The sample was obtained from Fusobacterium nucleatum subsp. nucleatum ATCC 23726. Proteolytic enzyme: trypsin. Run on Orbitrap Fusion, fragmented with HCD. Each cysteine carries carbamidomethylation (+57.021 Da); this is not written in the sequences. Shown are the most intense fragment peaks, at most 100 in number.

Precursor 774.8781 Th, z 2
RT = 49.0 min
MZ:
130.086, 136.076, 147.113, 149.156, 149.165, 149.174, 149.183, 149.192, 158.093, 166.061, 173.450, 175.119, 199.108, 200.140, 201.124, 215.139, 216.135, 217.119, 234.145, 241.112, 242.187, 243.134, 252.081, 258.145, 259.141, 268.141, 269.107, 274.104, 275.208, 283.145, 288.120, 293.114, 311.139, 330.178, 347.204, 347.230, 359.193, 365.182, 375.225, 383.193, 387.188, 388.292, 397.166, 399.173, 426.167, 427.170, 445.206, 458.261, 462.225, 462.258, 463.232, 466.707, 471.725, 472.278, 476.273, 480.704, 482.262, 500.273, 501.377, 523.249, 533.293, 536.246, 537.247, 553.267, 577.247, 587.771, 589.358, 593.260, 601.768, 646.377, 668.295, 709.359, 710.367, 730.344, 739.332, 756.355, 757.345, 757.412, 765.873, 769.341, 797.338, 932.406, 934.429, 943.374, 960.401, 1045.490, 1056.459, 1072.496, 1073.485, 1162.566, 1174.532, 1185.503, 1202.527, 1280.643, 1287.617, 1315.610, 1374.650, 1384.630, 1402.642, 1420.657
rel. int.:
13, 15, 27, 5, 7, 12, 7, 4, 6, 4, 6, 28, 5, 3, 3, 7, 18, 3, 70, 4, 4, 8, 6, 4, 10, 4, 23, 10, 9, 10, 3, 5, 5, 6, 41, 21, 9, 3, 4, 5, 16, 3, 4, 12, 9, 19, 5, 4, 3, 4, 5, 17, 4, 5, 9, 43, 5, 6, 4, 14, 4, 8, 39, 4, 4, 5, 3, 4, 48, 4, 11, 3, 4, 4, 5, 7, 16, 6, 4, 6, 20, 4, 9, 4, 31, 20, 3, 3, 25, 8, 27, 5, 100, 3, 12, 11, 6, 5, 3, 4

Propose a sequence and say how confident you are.
  MHQRDEYLEISK (99%)

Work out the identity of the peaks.
- y1, 147.113
- y2, 234.145
- y3, 347.230
- y4, 476.273
- y5, 589.358
- y10, 1280.643
- y11^2+, 709.359
- b2, 269.107
- b3, 397.166
- b4, 553.267
- b5, 668.295
- b6, 797.338
- b6^2+, 399.173
- b7, 960.401
- b7^2+, 480.704
- b8, 1073.485
- b8^2+, 537.247
- b9, 1202.527
- b9^2+, 601.768
- b10, 1315.610
- b11, 1402.642
- y1-NH3, 130.086
- y2-H2O, 216.135
- y2-NH3, 217.119
- y4-H2O, 458.261
- b4-NH3, 536.246
- b7-NH3, 943.374
- b8-NH3, 1056.459
- b9-NH3, 1185.503
- b9-NH3^2+, 593.260
- b11-H2O, 1384.630
- a2, 241.112
- a6, 769.341
- a7, 932.406
- a8, 1045.490
- a9, 1174.532
- a10, 1287.617
- a11, 1374.650
- precursor-H2O^2+, 765.873
- internal-IS, 201.124
- internal-LE-CO, 215.139
- internal-LE, 243.134
- internal-EY, 293.114
- imm(Y), 136.076

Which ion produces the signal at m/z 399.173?
What appears at m/z 399.173 is b6^2+, namely the first 6 residues (MHQRDE), charge 2+.

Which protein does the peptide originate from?
Putative dipeptidase (pepD2, D5RFX7), residues 424 to 435.

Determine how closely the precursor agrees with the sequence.
Calculated m/z: 774.8774; error: +0.9 ppm.